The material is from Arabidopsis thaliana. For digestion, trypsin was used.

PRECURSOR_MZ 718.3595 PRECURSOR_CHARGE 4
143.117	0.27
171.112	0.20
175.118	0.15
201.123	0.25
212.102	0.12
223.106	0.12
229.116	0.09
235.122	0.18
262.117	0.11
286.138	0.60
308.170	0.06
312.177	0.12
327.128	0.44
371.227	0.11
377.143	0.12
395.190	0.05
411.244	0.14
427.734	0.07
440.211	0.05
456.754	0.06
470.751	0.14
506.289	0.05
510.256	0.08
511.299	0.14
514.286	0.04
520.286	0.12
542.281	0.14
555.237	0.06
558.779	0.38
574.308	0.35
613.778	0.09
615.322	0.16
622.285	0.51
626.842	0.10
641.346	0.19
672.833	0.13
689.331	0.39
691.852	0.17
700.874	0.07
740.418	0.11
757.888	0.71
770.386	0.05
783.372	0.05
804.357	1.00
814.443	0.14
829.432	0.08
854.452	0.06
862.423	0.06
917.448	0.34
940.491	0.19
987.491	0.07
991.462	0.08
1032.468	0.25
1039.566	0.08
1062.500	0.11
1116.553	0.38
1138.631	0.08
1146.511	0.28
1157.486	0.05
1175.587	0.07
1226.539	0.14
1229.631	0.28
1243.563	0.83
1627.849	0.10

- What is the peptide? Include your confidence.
  GLDIPHVAHVVNFDLPNDIDDYVHR
Estimated confidence: 0.99

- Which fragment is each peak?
  143.12 = a2 | 171.11 = b2 | 175.12 = y1 | 201.12 = internal LD-CO | 212.10 = internal PN | 229.12 = internal LD | 262.12 = internal NF | 286.14 = b3 | 308.17 = internal HVA | 312.18 = y2 | 327.13 = internal PND | 377.14 = internal NFD | 411.24 = y3 | 440.21 = internal DLPN | 470.75 = b9 2+ | 520.29 = b10 2+ | 542.28 = internal PHVAH | 555.24 = internal PNDID | 574.31 = y4 | 613.78 = y10-NH3 2+ | 615.32 = b6-H2O | 622.29 = y10 2+ | 626.84 = b12 2+ | 641.35 = internal PHVAHV | 689.33 = y5 | 757.89 = b14 2+ | 804.36 = y6 | 862.42 = y22 3+ | 917.45 = y7 | 940.49 = b9 | 1032.47 = y8 | 1039.57 = b10 | 1138.63 = b11 | 1146.51 = y9 | 1226.54 = y10-NH3 | 1243.56 = y10 | 1627.85 = b15

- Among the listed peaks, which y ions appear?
  y1, y2, y3, y4, y5, y6, y7, y8, y9, y10 and y22.

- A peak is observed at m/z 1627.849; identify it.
  The m/z 1627.849 peak is b15, meaning the first 15 residues (GLDIPHVAHVVNFDL), charge 1+.